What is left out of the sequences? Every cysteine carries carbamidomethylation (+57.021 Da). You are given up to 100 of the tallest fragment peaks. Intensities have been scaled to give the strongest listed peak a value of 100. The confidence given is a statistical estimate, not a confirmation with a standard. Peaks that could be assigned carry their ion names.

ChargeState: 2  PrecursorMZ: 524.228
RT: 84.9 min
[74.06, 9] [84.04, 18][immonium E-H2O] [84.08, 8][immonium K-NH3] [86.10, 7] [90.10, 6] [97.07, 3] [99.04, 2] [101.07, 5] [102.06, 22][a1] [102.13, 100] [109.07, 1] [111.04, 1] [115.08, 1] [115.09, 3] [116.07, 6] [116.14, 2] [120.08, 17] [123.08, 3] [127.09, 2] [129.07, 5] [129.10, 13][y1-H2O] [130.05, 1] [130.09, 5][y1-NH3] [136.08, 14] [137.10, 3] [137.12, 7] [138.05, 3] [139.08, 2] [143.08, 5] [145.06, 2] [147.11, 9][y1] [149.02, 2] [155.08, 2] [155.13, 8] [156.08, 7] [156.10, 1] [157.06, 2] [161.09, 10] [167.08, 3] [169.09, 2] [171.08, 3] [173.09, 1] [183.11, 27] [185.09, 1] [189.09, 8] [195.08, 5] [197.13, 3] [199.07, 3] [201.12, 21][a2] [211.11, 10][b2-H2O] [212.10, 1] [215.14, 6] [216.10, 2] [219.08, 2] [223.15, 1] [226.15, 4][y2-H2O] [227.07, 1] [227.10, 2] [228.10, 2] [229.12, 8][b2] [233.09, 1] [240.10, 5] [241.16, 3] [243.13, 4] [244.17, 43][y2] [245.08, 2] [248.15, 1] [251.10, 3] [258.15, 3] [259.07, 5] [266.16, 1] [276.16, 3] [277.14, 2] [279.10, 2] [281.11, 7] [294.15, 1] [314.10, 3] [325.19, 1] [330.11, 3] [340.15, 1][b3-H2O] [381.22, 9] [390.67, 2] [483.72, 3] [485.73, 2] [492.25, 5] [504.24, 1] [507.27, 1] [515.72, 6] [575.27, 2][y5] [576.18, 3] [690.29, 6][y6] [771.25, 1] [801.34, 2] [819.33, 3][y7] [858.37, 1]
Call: EVEN[Deamidated]SEDPK
How sure: 0.99
Modified residues: deamidation on N4
Chemical formula: C42H66N10O21
Calculated monoisotopic mass: 1046.4404 Da
Share of listed intensity explained: 30%
Source protein: Vinculin (VCL, P18206)
Position in protein: 770-778
Taxon: Homo sapiens
Neutral mass: 1046.441 Da
Order not shown by the fragments: E1-V2, S5-D7

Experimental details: The sample under study is from Homo sapiens. Sample details: method: SILAC-SPROX, Q Exactive; silac mixed cell lines: MCF-7 and MDA-MB-231. Proteolytic enzyme: trypsin. The technique used to fragment the peptides was HCD.